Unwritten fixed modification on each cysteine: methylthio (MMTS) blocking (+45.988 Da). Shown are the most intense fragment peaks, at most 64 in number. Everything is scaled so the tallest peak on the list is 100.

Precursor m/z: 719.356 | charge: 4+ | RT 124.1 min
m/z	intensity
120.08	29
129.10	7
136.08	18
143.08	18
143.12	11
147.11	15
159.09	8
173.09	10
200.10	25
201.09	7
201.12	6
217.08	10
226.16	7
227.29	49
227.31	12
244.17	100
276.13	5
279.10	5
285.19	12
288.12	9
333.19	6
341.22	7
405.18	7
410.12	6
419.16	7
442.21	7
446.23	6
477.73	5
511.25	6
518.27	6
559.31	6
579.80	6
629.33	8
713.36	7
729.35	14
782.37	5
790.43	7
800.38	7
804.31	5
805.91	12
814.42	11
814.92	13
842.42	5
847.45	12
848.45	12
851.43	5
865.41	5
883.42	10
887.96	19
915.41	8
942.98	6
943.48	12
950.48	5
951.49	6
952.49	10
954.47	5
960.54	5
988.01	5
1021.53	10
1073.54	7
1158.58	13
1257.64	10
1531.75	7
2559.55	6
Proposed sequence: AAGLSEAEATAQFQELVHAYEVLSDPK
Confidence: 90%
PTMs: none; Calculated mass: 2873.4083 Da; Cleavages seen: 14 of 26; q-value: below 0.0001; Observed mass: 2873.395 Da; Order taken from the database: L4-E8, T10-Q12, Q14-L16, Y20-V22, S24-D25
Ions assigned: 147.11 is y1, 244.17 is y2, 446.23 is y4, 559.31 is y5, 950.48 is y8, 1021.53 is y9, 1158.58 is y10, 579.80 is y10++, 1257.64 is y11, 629.33 is y11++, 814.42 is y14++, 887.96 is y15++, 1073.54 is y19++, 143.08 is b2, 200.10 is b3, 729.35 is b8, 800.38 is b9, 129.10 is y1-H2O, 226.16 is y2-H2O, 805.91 is y14-NH3++, 942.98 is y16-H2O++, 943.48 is y16-NH3++, 511.25 is b6-H2O, 782.37 is b9-H2O, 883.42 is b10-H2O, 954.47 is b19-NH3++, 173.09 is AT internal, 201.09 is EA internal, 201.12 is LS internal, 217.08 is SE internal, 276.13 is QF internal, 288.12 is SEA internal, 405.18 is FQE internal, 120.08 is imm F, 136.08 is imm Y, 814.92 is y14++ isotope, 951.49 is y8 isotope

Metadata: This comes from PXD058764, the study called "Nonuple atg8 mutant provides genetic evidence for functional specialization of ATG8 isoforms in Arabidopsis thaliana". Sample from Arabidopsis thaliana. The sample: strain: Col-0; material: seedlings, 7-day-old; extract: streptavidin pull-down of biotinylated proteins, on-bead trypsin digest. The digesting enzyme was trypsin. The measurements used Orbitrap Exploris 480 as the mass spectrometer and HCD for fragmentation.